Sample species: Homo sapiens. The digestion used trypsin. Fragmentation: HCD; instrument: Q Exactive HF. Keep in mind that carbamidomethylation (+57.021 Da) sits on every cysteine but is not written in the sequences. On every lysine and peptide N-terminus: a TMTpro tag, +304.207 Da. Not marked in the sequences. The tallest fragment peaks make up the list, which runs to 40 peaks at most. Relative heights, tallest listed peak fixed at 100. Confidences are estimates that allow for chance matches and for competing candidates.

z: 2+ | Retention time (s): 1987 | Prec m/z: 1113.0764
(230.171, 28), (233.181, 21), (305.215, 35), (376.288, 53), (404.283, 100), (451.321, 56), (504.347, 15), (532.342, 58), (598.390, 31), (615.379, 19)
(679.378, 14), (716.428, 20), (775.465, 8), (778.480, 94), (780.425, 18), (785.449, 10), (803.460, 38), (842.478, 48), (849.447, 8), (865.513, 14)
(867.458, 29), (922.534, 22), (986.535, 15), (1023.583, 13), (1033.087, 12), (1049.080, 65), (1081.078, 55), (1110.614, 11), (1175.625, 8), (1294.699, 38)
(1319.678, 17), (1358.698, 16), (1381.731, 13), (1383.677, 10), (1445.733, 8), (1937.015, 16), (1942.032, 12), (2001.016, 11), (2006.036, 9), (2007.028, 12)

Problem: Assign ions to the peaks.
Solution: 451.321 [y1 +K], 598.390 [y2 +F], 842.478 [y4 +PM(ox)], 986.535 [y6 +GS], 1358.698 [y10], 1445.733 [y11 +S], 404.283 [b1 +V], 532.342 [b2 +Q], 679.378 [b3 +M(ox)], 780.425 [b4 +T], 867.458 [b5 +S], 1383.677 [b11], 778.480 [y4-CH4SO], 865.513 [y5-CH4SO], 922.534 [y6-CH4SO], 1023.583 [y7-CH4SO], 1110.614 [y8-CH4SO], 1294.699 [y10-CH4SO], 1381.731 [y11-CH4SO], 615.379 [b3-CH4SO], 716.428 [b4-CH4SO], 803.460 [b5-CH4SO], 849.447 [b5-H2O], 1175.625 [b9-CH4SO], 1319.678 [b11-CH4SO], 376.288 [a1], 504.347 [a2], 1081.078 [p-CH4SO++], 305.215 [tag ion]

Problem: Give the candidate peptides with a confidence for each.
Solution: VQM(ox)TSPSSTGSPM(ox)FK (99%)

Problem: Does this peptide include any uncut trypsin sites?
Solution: The peptide contains none.

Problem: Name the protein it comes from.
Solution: Nuclear pore complex protein Nup153 (NUP153, P49790), residues 512 to 526.

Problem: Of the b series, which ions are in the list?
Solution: b1, b2, b3, b4, b5 and b11.

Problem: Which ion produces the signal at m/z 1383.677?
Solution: The ion at m/z 1383.677 is b11, corresponding to the first 11 residues (VQMTSPSSTGS), charge 1+.